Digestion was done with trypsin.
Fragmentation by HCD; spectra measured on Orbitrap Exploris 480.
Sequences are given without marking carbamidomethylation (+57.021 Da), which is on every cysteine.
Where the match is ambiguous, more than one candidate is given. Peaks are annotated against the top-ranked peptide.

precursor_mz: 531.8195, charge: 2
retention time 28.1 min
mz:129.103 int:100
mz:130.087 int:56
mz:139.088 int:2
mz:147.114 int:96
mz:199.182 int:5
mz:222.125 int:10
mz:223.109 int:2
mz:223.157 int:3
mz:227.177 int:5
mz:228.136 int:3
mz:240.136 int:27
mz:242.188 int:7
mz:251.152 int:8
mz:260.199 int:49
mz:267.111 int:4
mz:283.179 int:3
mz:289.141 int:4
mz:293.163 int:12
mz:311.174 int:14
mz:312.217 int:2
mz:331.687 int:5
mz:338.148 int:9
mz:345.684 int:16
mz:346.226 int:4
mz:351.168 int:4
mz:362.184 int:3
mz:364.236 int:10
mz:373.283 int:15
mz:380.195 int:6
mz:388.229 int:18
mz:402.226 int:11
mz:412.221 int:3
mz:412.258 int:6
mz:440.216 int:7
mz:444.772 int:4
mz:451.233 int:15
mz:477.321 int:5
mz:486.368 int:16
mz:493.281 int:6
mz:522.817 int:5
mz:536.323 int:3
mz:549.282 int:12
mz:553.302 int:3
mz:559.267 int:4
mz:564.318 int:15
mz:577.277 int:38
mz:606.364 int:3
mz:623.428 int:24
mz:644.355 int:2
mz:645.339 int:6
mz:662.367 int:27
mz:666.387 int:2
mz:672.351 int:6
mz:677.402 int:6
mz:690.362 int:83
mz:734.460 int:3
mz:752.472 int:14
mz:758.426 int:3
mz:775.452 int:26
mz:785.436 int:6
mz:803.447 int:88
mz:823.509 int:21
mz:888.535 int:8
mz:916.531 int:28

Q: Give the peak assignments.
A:
y1-H2O 129.10
y1 147.11
b7 803.45
b6 690.36
y1-NH3 130.09
y2 260.20
b5 577.28
b8 916.53
b2 240.14
a6 662.37
a7 775.45
y5 623.43
y7 823.51
b6 2+ 345.68
y4 486.37
y3 373.28
int AEHL 451.23
b3 311.17
y6 752.47
a5 549.28
b3-H2O 293.16
b7 2+ 402.23
int HLI 364.24
b2-H2O 222.13
int AEH 338.15
a8 888.54
int HL 251.15
y2-H2O 242.19
b4 440.22
int EHL 380.20
b7-H2O 785.44
b6-H2O 672.35
int EHLI 493.28
y7 2+ 412.26
int LI 227.18
int LI-CO 199.18
int HLII 477.32
prec-H2O 2+ 522.82
int EH 267.11
b5-H2O 559.27
b5 2+ 289.14
a4 412.22
y6-H2O 734.46
int EHL-H2O 362.18
int HL-CO 223.16
a3 283.18
y5 2+ 312.22
b2-NH3 223.11

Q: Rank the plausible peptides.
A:
1. [-17.0265]-QKAEHLIIK: 0.99